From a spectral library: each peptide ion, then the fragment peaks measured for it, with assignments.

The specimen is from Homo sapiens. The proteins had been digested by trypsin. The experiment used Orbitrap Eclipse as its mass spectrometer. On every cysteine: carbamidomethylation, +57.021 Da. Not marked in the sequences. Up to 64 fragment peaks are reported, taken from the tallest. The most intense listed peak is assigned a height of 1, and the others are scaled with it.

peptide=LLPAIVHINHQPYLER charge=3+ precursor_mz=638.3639
132.723 <0.05>, 136.075 <0.08> (imm. Y), 141.329 <0.05>, 159.093 <0.05>,
169.097 <0.13> (PA internal), 181.481 <0.11>, 199.180 <1.00> (a2), 210.024 <0.08>,
227.175 <0.36> (b2), 282.182 <0.13> (LPA internal), 321.069 <0.12>, 358.165 <0.07>,
434.155 <0.08>, 441.746 <0.07>, 448.205 <0.23>, 450.263 <0.09>,
481.234 <0.06>, 505.781 <0.15>, 544.053 <0.07>, 557.300 <0.14>,
561.290 <0.13>, 562.975 <0.58> (y14+++), 585.318 <0.07> (y9++), 645.340 <0.07>,
653.838 <0.09> (y10++), 654.343 <0.13> (y10++ 13C), 677.363 <0.49> (y5), 692.333 <0.18>,
703.368 <0.18> (y11++), 759.916 <0.12> (y12++), 760.412 <0.16> (y12++ 13C), 791.397 <0.16>,
795.437 <0.22> (y13++), 795.928 <0.22>, 805.417 <0.09> (y6), 822.445 <0.08>,
843.961 <0.79> (y14++), 882.501 <0.07>, 920.440 <0.24>, 942.477 <0.07> (y7),
1031.468 <0.13>, 1049.483 <0.78>, 1056.527 <0.12> (y8), 1097.965 <0.06>,
1306.678 <0.13> (y10), 1307.661 <0.10>
Chance of being right: 99%

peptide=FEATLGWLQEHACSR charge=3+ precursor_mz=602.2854
108.298 <0.08>, 111.212 <0.08>, 120.072 <0.08>, 120.080 <0.88> (imm. F),
123.530 <0.08>, 159.091 <0.21> (imm. W), 173.092 <0.14> (AT internal), 175.118 <0.15> (y1),
183.113 <0.13>, 183.149 <0.09>, 185.164 <0.09>, 198.772 <0.09>,
201.123 <0.19>, 205.096 <0.10>, 209.141 <0.10>, 214.119 <0.21>,
227.138 <0.10>, 229.118 <0.14>, 236.273 <0.09>, 237.134 <0.10>,
244.108 <0.15> (GW internal), 247.074 <0.09>, 249.123 <0.95> (a2), 277.118 <0.76> (b2),
285.156 <0.54>, 298.141 <0.10>, 318.181 <0.17>, 338.183 <0.13>,
348.156 <0.22> (b3), 356.199 <0.17>, 357.194 <0.20> (LGW internal), 398.241 <0.12>,
419.250 <0.09>, 420.161 <0.15>, 422.183 <0.13> (y3), 425.133 <0.10>,
453.218 <0.17>, 471.229 <0.11>, 486.176 <0.11>, 493.219 <0.17> (y4),
500.736 <0.20> (y8++), 548.285 <0.09>, 584.260 <0.27>, 590.626 <0.10>,
593.779 <0.21> (y9++), 622.286 <1.00> (y10++), 630.276 <0.39> (y5), 663.309 <0.26>,
678.827 <0.45> (y11++), 729.350 <0.14> (y12++), 729.853 <0.38>, 755.862 <0.20> (y13-H2O++),
756.376 <0.17>, 759.319 <0.30> (y6), 764.871 <0.58> (y13++), 820.897 <0.13>,
821.404 <0.23>, 831.443 <0.32>, 887.380 <0.43> (y7), 950.470 <0.14>,
969.474 <0.12>, 1000.461 <0.58> (y8), 1243.565 <0.27> (y10)
Chance of being right: 99%

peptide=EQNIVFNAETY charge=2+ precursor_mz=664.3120
106.973 <0.10>, 120.080 <0.15> (imm. F), 130.086 <0.11>, 136.075 <0.64> (imm. Y),
151.366 <0.08>, 159.091 <0.33>, 173.128 <0.17>, 181.511 <0.69>,
181.522 <0.16>, 182.081 <0.47> (y1), 186.089 <0.13>, 199.180 <0.10>,
200.139 <0.11>, 207.112 <0.42>, 210.024 <0.14>, 227.176 <0.10>,
235.107 <0.58>, 240.097 <0.14> (b2-H2O), 245.125 <0.09>, 258.109 <0.13> (b2),
262.117 <0.12>, 283.128 <0.52> (y2), 306.144 <0.56>, 333.157 <0.11> (FNA internal),
354.142 <0.33> (b3-H2O), 355.272 <0.15>, 356.190 <0.09> (QNI internal), 356.275 <0.16>,
372.151 <0.16> (b3), 384.268 <0.10>, 394.161 <0.10> (y3-H2O), 409.211 <0.12>,
439.230 <0.28>, 467.225 <0.26> (b4-H2O), 485.240 <0.17> (b4), 566.296 <0.15> (b5-H2O),
584.295 <0.14>, 619.347 <0.93>, 726.312 <0.14> (y6-H2O), 730.381 <0.23>,
732.405 <0.29>, 840.457 <0.46>, 881.988 <0.14>, 910.468 <1.00>,
1023.554 <0.28>, 1094.592 <0.62>, 1165.626 <0.17>
Chance of being right: 99%

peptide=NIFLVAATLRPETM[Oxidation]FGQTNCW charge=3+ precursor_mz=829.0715
120.080 <0.18> (imm. F), 133.043 <0.12> (imm. C(cam)), 141.102 <0.04>, 155.117 <0.10>,
157.075 <0.05>, 159.091 <0.05> (imm. W), 175.086 <0.05>, 181.513 <0.25>,
183.111 <0.05>, 188.070 <0.19>, 200.139 <1.00> (a2), 203.081 <0.45>,
205.097 <0.14> (y1), 214.118 <0.04>, 216.097 <0.06> (TN internal), 221.091 <0.06>,
228.134 <0.56> (b2), 233.165 <0.09> (IF-CO internal), 261.160 <0.18> (IF internal), 275.082 <0.10> (NC internal),
347.116 <0.07> (y2-H2O), 347.208 <0.04> (a3), 358.172 <0.05> (b3-NH3), 359.100 <0.04>,
360.229 <0.06> (FLV internal), 363.114 <0.04>, 365.129 <0.33> (y2), 375.203 <0.69> (b3),
375.252 <0.05>, 376.127 <0.07> (TNC internal), 381.122 <0.10>, 442.281 <0.04>,
471.262 <0.05> (b4-NH3), 473.146 <0.04>, 474.274 <0.04>, 479.169 <0.04> (y3),
480.169 <0.04>, 488.287 <0.32> (b4), 513.319 <0.08>, 514.311 <0.04>,
559.361 <0.05> (a5), 561.210 <0.06>, 570.337 <0.05>, 580.216 <0.05> (y4),
585.342 <0.04>, 587.357 <0.11> (b5), 612.386 <0.09>, 658.392 <0.06> (b6),
708.275 <0.04> (y5), 725.468 <0.08>, 767.878 <0.04>, 840.894 <0.04>,
872.535 <0.23>, 1099.661 <0.29> (b10), 1118.557 <0.04>, 1177.582 <0.08> (y20-NH3++),
1330.723 <0.07>, 1386.542 <0.06> (y11), 1420.706 <0.05>, 1535.757 <0.06>,
1551.785 <0.06>, 1560.790 <0.05>, 1608.755 <0.04>, 1616.805 <0.04>
Chance of being right: 99%

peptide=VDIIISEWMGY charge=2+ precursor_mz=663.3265
104.053 <0.21> (imm. M), 120.080 <0.20>, 133.086 <0.36>, 136.076 <0.29> (imm. Y),
159.091 <0.58> (imm. W), 165.054 <0.17>, 173.160 <0.11>, 177.111 <0.15>,
181.513 <0.40>, 182.081 <0.73> (y1), 193.097 <0.18>, 199.181 <0.20> (II-CO internal),
205.097 <0.14>, 215.101 <0.15> (b2), 217.133 <0.13>, 227.176 <0.20> (II internal),
239.102 <0.76> (y2), 286.909 <0.13>, 297.126 <0.15>, 300.193 <0.17> (a3),
312.156 <0.36>, 316.129 <0.14> (EW internal), 318.124 <0.16> (WM internal), 328.187 <1.00> (b3),
360.154 <0.27>, 370.143 <0.30> (y3), 403.160 <0.53> (SEW internal), 431.227 <0.34>,
441.272 <0.51> (b4), 455.285 <0.17> (DIII internal), 459.225 <0.33>, 516.247 <0.28> (ISEW internal),
591.218 <0.14>, 843.426 <0.25>, 1320.508 <0.15>
Chance of being right: 99%